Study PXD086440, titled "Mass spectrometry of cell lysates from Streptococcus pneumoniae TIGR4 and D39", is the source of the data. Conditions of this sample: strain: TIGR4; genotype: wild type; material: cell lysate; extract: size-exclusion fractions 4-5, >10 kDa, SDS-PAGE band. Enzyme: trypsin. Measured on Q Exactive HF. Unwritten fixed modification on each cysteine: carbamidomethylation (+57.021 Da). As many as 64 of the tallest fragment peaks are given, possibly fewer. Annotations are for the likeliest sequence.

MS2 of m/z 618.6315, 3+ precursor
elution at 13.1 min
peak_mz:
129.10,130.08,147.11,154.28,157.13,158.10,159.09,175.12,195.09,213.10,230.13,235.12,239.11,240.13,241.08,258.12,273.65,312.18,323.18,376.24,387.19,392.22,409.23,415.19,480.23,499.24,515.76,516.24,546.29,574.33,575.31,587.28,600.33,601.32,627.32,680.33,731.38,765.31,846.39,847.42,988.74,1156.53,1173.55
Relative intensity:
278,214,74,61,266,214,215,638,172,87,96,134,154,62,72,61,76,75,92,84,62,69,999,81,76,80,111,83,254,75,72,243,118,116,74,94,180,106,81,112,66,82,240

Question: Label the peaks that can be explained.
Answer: 175.12 is y1 +R, 312.18 is y2 +H, 409.23 is y3 +P, 546.29 is y4 +H, 273.65 is y4 2+, 731.38 is y6 +NA, 846.39 is y7 +D, 1173.55 is y10 +PTE, 587.28 is y10 2+, 258.12 is b2 +WA, 158.10 is y1-NH3, 415.19 is y7-NH3 2+, 1156.53 is y10-NH3, 230.13 is a2, 195.09 is int(HG), 235.12 is int(HP), 159.09 is Imm-W

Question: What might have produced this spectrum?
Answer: WATHGKPTEDNAHPHR
How sure: very high

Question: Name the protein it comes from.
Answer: Glutamine--fructose-6-phosphate aminotransferase [isomerizing] (glmS, Q97SQ9, Streptococcus pneumoniae), residues 72 to 87.

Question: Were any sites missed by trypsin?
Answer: The peptide contains none.

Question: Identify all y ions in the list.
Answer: y1, y2, y3, y4, y6, y7 and y10.